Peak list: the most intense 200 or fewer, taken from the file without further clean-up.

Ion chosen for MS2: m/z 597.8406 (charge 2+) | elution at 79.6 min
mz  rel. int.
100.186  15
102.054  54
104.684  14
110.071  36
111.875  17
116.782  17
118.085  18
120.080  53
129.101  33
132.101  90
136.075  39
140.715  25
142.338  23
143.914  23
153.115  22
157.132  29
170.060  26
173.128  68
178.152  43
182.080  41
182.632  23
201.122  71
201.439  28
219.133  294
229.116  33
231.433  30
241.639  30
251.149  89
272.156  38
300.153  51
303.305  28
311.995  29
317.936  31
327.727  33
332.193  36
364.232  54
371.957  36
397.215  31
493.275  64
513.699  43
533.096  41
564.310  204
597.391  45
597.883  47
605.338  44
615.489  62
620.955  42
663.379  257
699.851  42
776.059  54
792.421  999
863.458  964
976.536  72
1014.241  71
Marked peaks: 132.101 (y1+ +L); 219.133 (y2+ +S); 251.149 (b2+ +HL); 364.232 (b3+ +I); 493.275 (b4+ +E); 564.310 (b5+ +A); 663.379 (b6+ +V); 332.193 (b6++); 792.421 (b7+ +E); 863.458 (b8+ +A); 976.536 (b9+ +I); 201.122 (y2-H2O+); 229.116 (int VE); 300.153 (int EAV); 102.054 (immonium E); 110.071 (immonium H)
Best hit: HLIEAVEAISL
Probability: 0.99
Other possibilities: n/a
PTMs: none; Calculated mass: 1193.6656 Da; Intensity explained: 72%; Bond coverage: 9 of 10; Protein match: Rab3 GTPase-activating protein non-catalytic subunit (RAB3GAP2, Q9H2M9); Observed mass: 1193.667 Da; Order not shown by the fragments: H1-L2

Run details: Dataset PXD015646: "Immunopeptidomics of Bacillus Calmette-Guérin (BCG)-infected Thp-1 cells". Conditions of this sample: organism: Homo sapiens infected with Mycobacterium bovis BCG; strain: THP-1; material: macrophage-like cells (PMA-differentiated); treatment: infection with BCG-GFP; extract: HLA class I-bound peptides (W6/32 immunoprecipitation); fraction: pooled odd HPLC fractions. Proteolytic digestion was not part of the sample preparation. Tandem mass spectra were obtained on Orbitrap Fusion Lumos.